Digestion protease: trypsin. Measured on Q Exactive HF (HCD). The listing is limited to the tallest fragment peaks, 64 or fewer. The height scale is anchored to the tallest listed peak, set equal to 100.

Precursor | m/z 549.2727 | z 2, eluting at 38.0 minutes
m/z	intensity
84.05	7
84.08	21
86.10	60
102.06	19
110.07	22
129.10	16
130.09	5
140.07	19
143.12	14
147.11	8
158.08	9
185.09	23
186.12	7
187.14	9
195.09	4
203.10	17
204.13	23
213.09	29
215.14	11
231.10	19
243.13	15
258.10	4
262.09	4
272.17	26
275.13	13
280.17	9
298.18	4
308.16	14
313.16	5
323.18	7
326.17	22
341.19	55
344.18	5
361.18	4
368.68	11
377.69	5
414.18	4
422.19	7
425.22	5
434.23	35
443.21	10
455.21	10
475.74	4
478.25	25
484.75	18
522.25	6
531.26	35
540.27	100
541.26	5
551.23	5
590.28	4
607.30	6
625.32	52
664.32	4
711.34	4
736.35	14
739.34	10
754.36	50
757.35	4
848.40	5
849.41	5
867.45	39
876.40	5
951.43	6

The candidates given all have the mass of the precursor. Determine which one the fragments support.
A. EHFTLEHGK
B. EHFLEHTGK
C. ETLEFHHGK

Best fit: C

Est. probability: 99%
Explained peaks: 540.27 = p-H2O++, 86.10 = immonium L/I, 341.19 = y3, 625.32 = y5, 754.36 = y6, 867.45 = y7, 434.23 = y7++, 213.09 = b2-H2O, 478.25 = y4, 204.13 = y2, 110.07 = immonium H, 326.17 = b3-H2O, 84.08 = immonium K-NH3, 102.06 = a1, 231.10 = b2, 484.75 = y8++, 203.10 = a2, 129.10 = y1-H2O, 243.13 = internal-LE, 736.35 = y6-H2O, 275.13 = internal-HH, 215.14 = internal-TL, 368.68 = y6-H2O++, 455.21 = b4-H2O, 739.34 = b6-H2O, 187.14 = internal-TL-CO, 147.11 = y1, 323.18 = y3-H2O, 422.19 = internal-FHH, 84.05 = immonium E-H2O, 186.12 = y2-H2O, 951.43 = b8, 130.09 = y1-NH3, 425.22 = y7-H2O++, 551.23 = internal-EFHH, 313.16 = y5++, 377.69 = y6++, 344.18 = b3, 876.40 = b7-H2O, 475.74 = y8-H2O++, 414.18 = internal-EFH, 757.35 = b6